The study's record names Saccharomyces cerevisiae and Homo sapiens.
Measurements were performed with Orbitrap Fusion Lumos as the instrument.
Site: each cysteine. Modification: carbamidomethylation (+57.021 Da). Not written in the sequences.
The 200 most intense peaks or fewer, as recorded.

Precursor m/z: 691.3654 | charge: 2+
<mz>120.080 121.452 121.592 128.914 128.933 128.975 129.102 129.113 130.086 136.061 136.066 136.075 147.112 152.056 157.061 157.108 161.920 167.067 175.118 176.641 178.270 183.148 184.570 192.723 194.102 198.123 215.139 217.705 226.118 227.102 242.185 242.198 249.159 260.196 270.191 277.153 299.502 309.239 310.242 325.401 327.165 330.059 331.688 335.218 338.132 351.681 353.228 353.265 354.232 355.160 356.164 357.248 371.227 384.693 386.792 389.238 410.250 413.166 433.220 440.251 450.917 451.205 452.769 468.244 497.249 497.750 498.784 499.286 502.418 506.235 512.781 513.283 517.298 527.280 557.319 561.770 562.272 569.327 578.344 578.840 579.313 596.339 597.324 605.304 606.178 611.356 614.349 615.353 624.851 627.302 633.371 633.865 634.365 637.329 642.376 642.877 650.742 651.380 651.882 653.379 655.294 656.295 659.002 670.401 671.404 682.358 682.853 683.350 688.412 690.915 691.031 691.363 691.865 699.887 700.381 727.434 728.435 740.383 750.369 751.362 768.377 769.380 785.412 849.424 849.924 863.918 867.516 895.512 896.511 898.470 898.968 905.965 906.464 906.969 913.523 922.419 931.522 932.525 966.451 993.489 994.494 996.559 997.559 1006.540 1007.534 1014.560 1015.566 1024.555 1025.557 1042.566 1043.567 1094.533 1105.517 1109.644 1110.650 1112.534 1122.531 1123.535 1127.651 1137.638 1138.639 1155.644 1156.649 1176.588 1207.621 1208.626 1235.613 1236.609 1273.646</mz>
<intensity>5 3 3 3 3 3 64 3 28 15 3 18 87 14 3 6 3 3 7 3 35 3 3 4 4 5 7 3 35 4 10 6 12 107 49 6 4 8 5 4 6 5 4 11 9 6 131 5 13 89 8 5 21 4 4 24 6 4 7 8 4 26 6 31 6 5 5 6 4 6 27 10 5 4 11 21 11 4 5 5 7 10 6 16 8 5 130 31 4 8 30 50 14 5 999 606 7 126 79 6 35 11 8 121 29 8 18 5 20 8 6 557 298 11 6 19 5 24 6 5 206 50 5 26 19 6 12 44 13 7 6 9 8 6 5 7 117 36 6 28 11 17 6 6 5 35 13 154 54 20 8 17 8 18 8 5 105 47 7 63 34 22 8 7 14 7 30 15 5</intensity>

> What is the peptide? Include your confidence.
RLT(+79.97)GFLPQEIK [0.99]

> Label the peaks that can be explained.
147.112 y1
260.196 y2
389.238 y3
517.298 y4
614.349 y5
727.434 y6
931.522 y8
1112.534 y9
270.191 b2
451.205 b3
655.294 b5
768.377 b6
384.693 b6(2+)
433.220 b7(2+)
993.489 b8
497.249 b8(2+)
1122.531 b9
561.770 b9(2+)
1235.613 b10
129.102 y1-H2O
130.086 y1-NH3
242.185 y2-H2O
371.227 y3-H2O
499.286 y4-H2O
596.339 y5-H2O
597.324 y5-NH3
1014.560 y9-H3PO4
1094.533 y9-H2O
1127.651 y10-H3PO4
353.228 b3-H3PO4
410.250 b4-H3PO4
557.319 b5-H3PO4
670.401 b6-H3PO4
750.369 b6-H2O
895.512 b8-H3PO4
1024.555 b9-H3PO4
512.781 b9-H3PO4(2+)
1137.638 b10-H3PO4
569.327 b10-H3PO4(2+)
129.113 a1
242.198 a2
627.302 a5
740.383 a6
1207.621 a10
642.376 precursor-H3PO4(2+)
682.358 precursor-H2O(2+)
682.853 precursor-NH3(2+)
691.363 precursor(2+)
198.123 PQ-CO internal
226.118 PQ internal
355.160 PQE internal
468.244 LPQE internal
120.080 F immonium
354.232 b3-H3PO4 M+1
356.164 PQE internal M+1
497.750 b8(2+) M+1
513.283 b9-H3PO4(2+) M+1
562.272 b9(2+) M+1
615.353 y5 M+1
642.877 precursor-H3PO4(2+) M+1
656.295 b5 M+1
671.404 b6-H3PO4 M+1
683.350 precursor-NH3(2+) M+1
691.865 precursor(2+) M+1
728.435 y6 M+1
751.362 b6-H2O M+1
769.380 b6 M+1
896.511 b8-H3PO4 M+1
932.525 y8 M+1
994.494 b8 M+1
1015.566 y9-H3PO4 M+1
1025.557 b9-H3PO4 M+1
1123.535 b9 M+1
1138.639 b10-H3PO4 M+1
1208.626 a10 M+1
1236.609 b10 M+1

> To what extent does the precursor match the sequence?
Against the calculated m/z of 691.3656, the error is -0.3 ppm.